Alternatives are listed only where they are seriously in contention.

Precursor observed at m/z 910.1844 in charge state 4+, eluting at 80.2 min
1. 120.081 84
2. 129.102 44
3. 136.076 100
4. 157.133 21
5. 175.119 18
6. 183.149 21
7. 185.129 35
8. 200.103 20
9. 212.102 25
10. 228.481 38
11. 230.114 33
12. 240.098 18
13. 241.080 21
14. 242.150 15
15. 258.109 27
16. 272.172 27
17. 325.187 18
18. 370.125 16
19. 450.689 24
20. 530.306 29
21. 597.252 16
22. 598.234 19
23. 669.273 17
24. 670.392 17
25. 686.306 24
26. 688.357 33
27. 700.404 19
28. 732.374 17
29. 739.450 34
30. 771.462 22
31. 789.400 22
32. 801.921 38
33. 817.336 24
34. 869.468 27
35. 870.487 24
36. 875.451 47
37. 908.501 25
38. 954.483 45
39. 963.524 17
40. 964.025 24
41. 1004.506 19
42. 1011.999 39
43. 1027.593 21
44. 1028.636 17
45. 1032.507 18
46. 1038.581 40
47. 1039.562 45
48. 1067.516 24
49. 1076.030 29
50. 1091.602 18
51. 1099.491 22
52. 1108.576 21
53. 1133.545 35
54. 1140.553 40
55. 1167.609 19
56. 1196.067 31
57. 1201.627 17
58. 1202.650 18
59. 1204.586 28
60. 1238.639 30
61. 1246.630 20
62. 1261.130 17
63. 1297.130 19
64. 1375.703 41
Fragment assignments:
  175.119 y1 +R
  530.306 y5
  700.404 y7 +AV
  771.462 y8 +A
  908.501 y9 +H
  1039.562 y10 +M
  1167.609 y11 +Q
  1238.639 y12 +A
  1375.703 y13 +H
  688.357 y13²⁺
  801.921 y16²⁺ +GAV
  875.451 y17²⁺ +F
  954.483 y19²⁺ +SA
  1011.999 y20²⁺ +D
  1076.030 y21²⁺ +Q
  1140.553 y22²⁺ +E
  1204.586 y23²⁺ +Q
  1261.130 y24²⁺ +L
  258.109 b2 +QE
  686.306 b6
  817.336 b7 +M
  1067.516 y21-NH3²⁺
  1196.067 y23-NH3²⁺
  240.098 b2-H2O
  241.080 b2-NH3
  370.125 b3-NH3
  597.252 b5-H2O
  598.234 b5-NH3
  669.273 b6-NH3
  1099.491 b10-H2O
  230.114 a2
  157.133 int(AL-CO)
  185.129 int(AL)
  200.103 int(QA)
  242.150 int(LQ)
  120.081 imm. F
First choice: QEELDAMTQALQEQDSAFGAVHAQMHAAVGQLGR
P(correct): 0.99
Molecular formula: C152H241N47O53S2 | Calculated mass: 3636.7049 Da | Error: +1.0 ppm | Share of listed intensity explained: 58% | Bonds covered: 20 of 33 | Organism: Homo sapiens | Precursor neutral mass: 3636.708 Da | Stretches of unproven order: Q1-E2, E3-A6, T8-A10, S16-A17, G19-V21, A28-V29, G30-G33

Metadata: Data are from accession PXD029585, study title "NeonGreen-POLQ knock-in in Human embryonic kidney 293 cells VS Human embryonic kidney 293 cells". The sample was prepared from Homo sapiens. Digestion protease: trypsin. The instrument in this experiment was Orbitrap Exploris 480; ions were fragmented by HCD.